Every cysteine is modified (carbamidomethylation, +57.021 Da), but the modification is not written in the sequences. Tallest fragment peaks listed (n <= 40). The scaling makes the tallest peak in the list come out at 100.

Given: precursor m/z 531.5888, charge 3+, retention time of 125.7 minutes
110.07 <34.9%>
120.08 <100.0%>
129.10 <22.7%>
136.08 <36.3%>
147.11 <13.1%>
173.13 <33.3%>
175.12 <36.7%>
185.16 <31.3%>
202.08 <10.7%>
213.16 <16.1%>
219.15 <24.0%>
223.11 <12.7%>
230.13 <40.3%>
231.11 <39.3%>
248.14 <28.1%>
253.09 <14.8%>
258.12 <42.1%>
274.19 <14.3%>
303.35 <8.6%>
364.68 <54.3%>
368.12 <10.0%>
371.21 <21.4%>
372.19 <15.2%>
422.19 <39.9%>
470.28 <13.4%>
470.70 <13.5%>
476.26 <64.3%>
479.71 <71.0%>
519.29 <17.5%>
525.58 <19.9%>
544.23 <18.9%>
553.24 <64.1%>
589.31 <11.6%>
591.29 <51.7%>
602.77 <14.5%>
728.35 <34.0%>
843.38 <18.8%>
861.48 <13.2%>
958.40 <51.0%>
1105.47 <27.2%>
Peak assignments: 175.12 y1, 476.26 y4, 591.29 y5, 728.35 y6, 364.68 y6²⁺, 843.38 y7, 422.19 y7²⁺, 958.40 y8, 479.71 y8²⁺, 1105.47 y9, 553.24 y9²⁺, 602.77 y10²⁺, 470.70 y8-H2O²⁺, 544.23 y9-H2O²⁺, 258.12 b2-H2O, 371.21 b3-H2O, 372.19 b3-NH3, 470.28 b4-H2O, 248.14 a2, 525.58 precursor-H2O³⁺, 185.16 int IV-CO, 213.16 int IV, 253.09 int DH, 368.12 int N(deam)DH, 110.07 imm H, 120.08 imm F
Shortlist:
1) QFIVFN(deam)DHDGLMR	99%
Mods: deamidation on N6; Formula: C71H105N19O21S; Calculated monoisotopic mass: 1591.7453 Da; Intensity explained: 75%; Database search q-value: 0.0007

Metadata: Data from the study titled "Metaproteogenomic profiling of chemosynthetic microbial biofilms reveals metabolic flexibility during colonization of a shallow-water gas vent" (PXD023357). The sample: organism: microbial mat metagenome (Epsilon- and Gammaproteobacteria); material: filamentous microbial biofilm; setting: shallow-water marine gas vent, about 3 m depth; extract: total protein, Laemmli buffer and urea, in-gel trypsin digest; method: label-free nanoLC-MS/MS, C18, Q Exactive HF, data-dependent acquisition. Proteins were subjected to digestion with trypsin.